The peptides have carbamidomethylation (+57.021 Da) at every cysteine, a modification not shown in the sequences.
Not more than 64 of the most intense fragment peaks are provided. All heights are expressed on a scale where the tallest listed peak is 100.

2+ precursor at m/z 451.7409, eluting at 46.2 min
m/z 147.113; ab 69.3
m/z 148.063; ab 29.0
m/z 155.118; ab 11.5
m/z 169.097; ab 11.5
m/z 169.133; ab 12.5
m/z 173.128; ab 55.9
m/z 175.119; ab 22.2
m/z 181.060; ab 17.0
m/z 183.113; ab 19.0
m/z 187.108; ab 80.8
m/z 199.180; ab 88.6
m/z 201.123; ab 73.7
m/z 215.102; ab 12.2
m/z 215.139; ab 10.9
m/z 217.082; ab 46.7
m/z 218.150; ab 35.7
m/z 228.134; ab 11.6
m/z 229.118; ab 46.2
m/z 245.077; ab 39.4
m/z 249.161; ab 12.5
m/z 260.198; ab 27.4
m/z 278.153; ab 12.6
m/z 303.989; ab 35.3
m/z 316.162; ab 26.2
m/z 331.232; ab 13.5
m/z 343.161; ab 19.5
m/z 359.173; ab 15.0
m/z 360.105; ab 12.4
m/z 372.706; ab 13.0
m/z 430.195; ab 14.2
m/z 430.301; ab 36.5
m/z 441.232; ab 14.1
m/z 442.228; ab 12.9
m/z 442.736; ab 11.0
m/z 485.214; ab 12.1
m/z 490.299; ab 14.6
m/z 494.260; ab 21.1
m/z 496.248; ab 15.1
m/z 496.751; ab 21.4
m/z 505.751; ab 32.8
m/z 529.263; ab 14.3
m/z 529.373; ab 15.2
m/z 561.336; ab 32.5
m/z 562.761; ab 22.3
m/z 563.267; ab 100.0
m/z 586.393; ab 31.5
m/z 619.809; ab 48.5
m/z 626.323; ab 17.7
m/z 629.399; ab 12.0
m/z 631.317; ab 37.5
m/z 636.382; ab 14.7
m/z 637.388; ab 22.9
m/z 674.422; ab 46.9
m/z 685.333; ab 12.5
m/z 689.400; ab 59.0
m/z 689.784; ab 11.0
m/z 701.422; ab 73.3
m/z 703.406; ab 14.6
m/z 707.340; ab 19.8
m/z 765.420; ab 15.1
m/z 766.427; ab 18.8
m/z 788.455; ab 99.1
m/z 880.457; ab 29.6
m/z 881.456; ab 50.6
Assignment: GTIHFEAK
Assignment confidence: very high
Alternative assignments: n/a
Calculated mass: 901.4658 Da; Measured neutral mass: 901.467 Da; Termini: one end was not made by the enzyme; Order taken from the database: G1-T2, F5-E6
Matched peaks:
m/z 147.113; ab 69.3; ion y(1)
m/z 148.063; ab 29.0; ion unknown
m/z 155.118; ab 11.5; ion unknown
m/z 169.097; ab 11.5; ion unknown
m/z 169.133; ab 12.5; ion unknown
m/z 173.128; ab 55.9; ion unknown
m/z 175.119; ab 22.2; ion unknown
m/z 181.060; ab 17.0; ion unknown
m/z 183.113; ab 19.0; ion unknown
m/z 187.108; ab 80.8; ion unknown
m/z 199.180; ab 88.6; ion unknown
m/z 201.123; ab 73.7; ion y(2)-17
m/z 215.102; ab 12.2; ion unknown
m/z 215.139; ab 10.9; ion unknown
m/z 217.082; ab 46.7; ion unknown
m/z 218.150; ab 35.7; ion y(2)
m/z 228.134; ab 11.6; ion unknown
m/z 229.118; ab 46.2; ion unknown
m/z 245.077; ab 39.4; ion unknown
m/z 249.161; ab 12.5; ion unknown
m/z 260.198; ab 27.4; ion unknown
m/z 278.153; ab 12.6; ion unknown
m/z 303.989; ab 35.3; ion unknown
m/z 316.162; ab 26.2; ion y(5)^2
m/z 331.232; ab 13.5; ion unknown
m/z 343.161; ab 19.5; ion unknown
m/z 359.173; ab 15.0; ion unknown
m/z 360.105; ab 12.4; ion unknown
m/z 372.706; ab 13.0; ion y(6)^2
m/z 430.195; ab 14.2; ion unknown
m/z 430.301; ab 36.5; ion unknown
m/z 441.232; ab 14.1; ion unknown
m/z 442.228; ab 12.9; ion unknown
m/z 442.736; ab 11.0; ion p-18^2
m/z 485.214; ab 12.1; ion unknown
m/z 490.299; ab 14.6; ion unknown
m/z 494.260; ab 21.1; ion y(4)
m/z 496.248; ab 15.1; ion unknown
m/z 496.751; ab 21.4; ion unknown
m/z 505.751; ab 32.8; ion unknown
m/z 529.263; ab 14.3; ion unknown
m/z 529.373; ab 15.2; ion unknown
m/z 561.336; ab 32.5; ion unknown
m/z 562.761; ab 22.3; ion unknown
m/z 563.267; ab 100.0; ion unknown
m/z 586.393; ab 31.5; ion unknown
m/z 619.809; ab 48.5; ion unknown
m/z 626.323; ab 17.7; ion unknown
m/z 629.399; ab 12.0; ion unknown
m/z 631.317; ab 37.5; ion y(5)
m/z 636.382; ab 14.7; ion unknown
m/z 637.388; ab 22.9; ion unknown
m/z 674.422; ab 46.9; ion unknown
m/z 685.333; ab 12.5; ion b(6)
m/z 689.400; ab 59.0; ion unknown
m/z 689.784; ab 11.0; ion unknown
m/z 701.422; ab 73.3; ion unknown
m/z 703.406; ab 14.6; ion unknown
m/z 707.340; ab 19.8; ion unknown
m/z 765.420; ab 15.1; ion unknown
m/z 766.427; ab 18.8; ion unknown
m/z 788.455; ab 99.1; ion unknown
m/z 880.457; ab 29.6; ion unknown
m/z 881.456; ab 50.6; ion unknown

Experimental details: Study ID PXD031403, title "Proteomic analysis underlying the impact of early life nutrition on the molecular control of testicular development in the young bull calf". Sampled organism(s): Bos taurus. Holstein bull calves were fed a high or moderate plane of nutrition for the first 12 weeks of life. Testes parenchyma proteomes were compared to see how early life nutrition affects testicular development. Sample details: material: testes parenchyma. Protein digestion was performed with trypsin. Spectra from Q Exactive, fragmentation method HCD.